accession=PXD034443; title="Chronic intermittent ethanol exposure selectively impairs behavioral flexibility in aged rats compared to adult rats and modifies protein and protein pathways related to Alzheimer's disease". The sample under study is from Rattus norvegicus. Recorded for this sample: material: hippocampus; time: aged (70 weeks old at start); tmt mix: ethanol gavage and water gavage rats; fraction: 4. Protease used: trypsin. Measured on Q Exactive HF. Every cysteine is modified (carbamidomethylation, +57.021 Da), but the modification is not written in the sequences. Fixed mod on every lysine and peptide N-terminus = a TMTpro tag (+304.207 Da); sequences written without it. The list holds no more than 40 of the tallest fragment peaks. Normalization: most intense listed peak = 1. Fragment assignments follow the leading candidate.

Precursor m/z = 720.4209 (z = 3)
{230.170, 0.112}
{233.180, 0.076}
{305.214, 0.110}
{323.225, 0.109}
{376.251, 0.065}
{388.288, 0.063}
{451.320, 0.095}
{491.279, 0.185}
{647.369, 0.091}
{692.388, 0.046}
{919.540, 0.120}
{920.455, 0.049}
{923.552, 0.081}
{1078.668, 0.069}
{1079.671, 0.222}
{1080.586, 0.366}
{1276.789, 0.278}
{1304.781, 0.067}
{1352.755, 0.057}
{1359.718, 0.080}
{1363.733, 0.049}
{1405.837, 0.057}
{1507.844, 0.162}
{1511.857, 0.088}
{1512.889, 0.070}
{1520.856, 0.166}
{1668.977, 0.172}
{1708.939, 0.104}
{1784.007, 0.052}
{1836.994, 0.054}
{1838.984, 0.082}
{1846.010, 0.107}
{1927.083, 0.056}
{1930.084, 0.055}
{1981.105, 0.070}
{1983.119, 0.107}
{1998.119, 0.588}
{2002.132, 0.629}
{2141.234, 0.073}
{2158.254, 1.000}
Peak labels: 305.214 is intact tag; 376.251 is b1; 451.320 is y1; 491.279 is b2; 647.369 is b4; 1079.671 is b5; 1080.586 is y7; 1276.789 is a7; 1304.781 is b7; 1405.837 is b8; 1512.889 is y8; 1520.856 is b9; 1668.977 is y10; 1708.939 is b11; 1784.007 is y11
Sequence: ADGVKPQTN(+0.98)STK, 95%
Modifications: deamidation on N9
Calculated monoisotopic mass: 2158.2415 Da
Precursor error: -0.3 ppm
Intensity explained: 35%
Backbone bonds with an ion: 8 of 11
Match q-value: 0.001
From protein: Calcium/calmodulin-dependent protein kinase type II subunit beta (Camk2b, P08413)
Measured neutral mass: 2158.241 Da